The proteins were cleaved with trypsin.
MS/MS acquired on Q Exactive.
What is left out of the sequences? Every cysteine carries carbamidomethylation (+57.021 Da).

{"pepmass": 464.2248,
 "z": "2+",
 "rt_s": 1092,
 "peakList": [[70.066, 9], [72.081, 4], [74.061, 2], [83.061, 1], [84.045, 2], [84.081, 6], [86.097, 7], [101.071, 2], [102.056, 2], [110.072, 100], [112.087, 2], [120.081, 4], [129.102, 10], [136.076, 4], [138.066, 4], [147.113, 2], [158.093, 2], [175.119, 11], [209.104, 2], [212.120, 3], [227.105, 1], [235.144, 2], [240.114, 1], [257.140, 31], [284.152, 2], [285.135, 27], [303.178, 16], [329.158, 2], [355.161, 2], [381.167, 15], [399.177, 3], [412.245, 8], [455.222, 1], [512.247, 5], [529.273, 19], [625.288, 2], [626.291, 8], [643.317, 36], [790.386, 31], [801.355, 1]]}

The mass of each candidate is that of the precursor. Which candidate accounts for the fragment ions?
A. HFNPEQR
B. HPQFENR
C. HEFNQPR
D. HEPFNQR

Candidate A.

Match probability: 99%
Peak labels: immonium P at 70.066, immonium E-18 at 84.045, immonium Q at 101.071, immonium E at 102.056, immonium H at 110.072, immonium R-17 at 112.087, immonium F at 120.081, y1-17 at 158.093, y1 at 175.119, PE internal at 227.105, a2 at 257.140, b2 at 285.135, y2 at 303.178, PEQ internal at 355.161, b3-18 at 381.167, b3 at 399.177, parent-18^2 at 455.222, y4-17 at 512.247, y4 at 529.273, y5-17 at 626.291, y5 at 643.317, y6 at 790.386